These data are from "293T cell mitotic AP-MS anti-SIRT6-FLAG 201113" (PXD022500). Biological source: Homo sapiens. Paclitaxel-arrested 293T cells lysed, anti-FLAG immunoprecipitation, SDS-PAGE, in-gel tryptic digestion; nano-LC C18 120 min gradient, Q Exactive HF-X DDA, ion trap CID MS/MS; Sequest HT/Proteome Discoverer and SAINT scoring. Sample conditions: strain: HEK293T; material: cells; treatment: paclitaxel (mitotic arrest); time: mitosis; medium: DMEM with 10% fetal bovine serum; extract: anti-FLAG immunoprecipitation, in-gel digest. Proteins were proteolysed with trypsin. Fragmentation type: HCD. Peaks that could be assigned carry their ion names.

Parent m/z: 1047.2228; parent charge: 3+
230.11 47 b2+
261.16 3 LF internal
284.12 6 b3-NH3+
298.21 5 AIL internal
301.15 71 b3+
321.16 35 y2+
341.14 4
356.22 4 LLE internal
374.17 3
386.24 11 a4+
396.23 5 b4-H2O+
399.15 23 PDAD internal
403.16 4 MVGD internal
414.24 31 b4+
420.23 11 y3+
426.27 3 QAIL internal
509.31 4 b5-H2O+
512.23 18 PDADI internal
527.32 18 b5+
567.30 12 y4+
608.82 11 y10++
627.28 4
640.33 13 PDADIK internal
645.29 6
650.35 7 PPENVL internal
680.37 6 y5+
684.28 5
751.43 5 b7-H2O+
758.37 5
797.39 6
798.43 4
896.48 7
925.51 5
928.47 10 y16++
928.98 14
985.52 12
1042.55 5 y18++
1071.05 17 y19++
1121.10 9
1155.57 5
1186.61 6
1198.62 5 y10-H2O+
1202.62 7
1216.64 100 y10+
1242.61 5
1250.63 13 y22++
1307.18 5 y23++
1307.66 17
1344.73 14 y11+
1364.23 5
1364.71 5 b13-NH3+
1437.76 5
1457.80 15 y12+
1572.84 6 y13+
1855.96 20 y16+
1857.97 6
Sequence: TQAILLEMVGDLPDADIKPPENVLFVC[+71.0371]K (confidence 0.75)
Neutral mass: 3138.647 Da